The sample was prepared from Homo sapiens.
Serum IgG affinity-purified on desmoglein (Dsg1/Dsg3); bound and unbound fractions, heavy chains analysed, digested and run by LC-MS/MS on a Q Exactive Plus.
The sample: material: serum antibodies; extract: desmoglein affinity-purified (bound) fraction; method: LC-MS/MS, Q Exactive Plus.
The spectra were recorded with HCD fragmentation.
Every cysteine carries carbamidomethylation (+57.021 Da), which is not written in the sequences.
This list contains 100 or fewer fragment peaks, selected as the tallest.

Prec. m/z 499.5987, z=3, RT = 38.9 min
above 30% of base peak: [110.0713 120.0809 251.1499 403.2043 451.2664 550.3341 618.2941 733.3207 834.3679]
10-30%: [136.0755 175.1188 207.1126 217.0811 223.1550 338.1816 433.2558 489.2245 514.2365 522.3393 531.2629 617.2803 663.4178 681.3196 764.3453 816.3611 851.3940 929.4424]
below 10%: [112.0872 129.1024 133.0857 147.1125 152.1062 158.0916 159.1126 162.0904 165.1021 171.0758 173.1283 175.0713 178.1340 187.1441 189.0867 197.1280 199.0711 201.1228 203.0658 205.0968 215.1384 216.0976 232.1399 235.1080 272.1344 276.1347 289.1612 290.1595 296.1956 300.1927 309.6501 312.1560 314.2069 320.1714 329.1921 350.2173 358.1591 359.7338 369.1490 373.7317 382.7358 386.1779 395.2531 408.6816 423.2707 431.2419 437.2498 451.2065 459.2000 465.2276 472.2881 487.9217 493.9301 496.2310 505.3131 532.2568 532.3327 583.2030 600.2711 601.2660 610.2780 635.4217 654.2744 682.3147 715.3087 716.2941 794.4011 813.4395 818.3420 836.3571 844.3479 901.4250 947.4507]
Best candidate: HISLVLTDSQNNR
Est. probability: 99%
Mods: none
Molecular formula: C62H105N21O22
Theoretical neutral mass: 1495.7743 Da
Backbone bonds with an ion: 11 of 12
Taxon: Homo sapiens
Neutral mass: 1495.774 Da
Annotated peaks:
175.1188,y1
289.1612,y2
403.2043,y3
531.2629,y4
618.2941,y5
309.6501,y5^2
733.3207,y6
834.3679,y7
947.4507,y8
251.1499,b2
338.1816,b3
451.2664,b4
550.3341,b5
663.4178,b6
382.7358,b7^2
158.0916,y1-NH3
272.1344,y2-NH3
386.1779,y3-NH3
514.2365,y4-NH3
601.2660,y5-NH3
715.3087,y6-H2O
716.2941,y6-NH3
358.1591,y6-H2O^2
816.3611,y7-H2O
408.6816,y7-H2O^2
929.4424,y8-H2O
465.2276,y8-H2O^2
320.1714,b3-H2O
433.2558,b4-H2O
373.7317,b7-H2O^2
431.2419,b8-H2O^2
223.1550,a2
423.2707,a4
522.3393,a5
635.4217,a6
173.1283,int IS-CO
175.0713,int DS-CO
187.1441,int LT-CO
189.0867,int TD-CO
197.1280,int LT-H2O
199.0711,int TD-H2O
201.1228,int IS
203.0658,int DS
215.1384,int LT
216.0976,int SQ
217.0811,int TD
296.1956,int ISL-H2O
300.1927,int SLV
314.2069,int ISL
110.0713,imm. H
112.0872,imm. R-NH3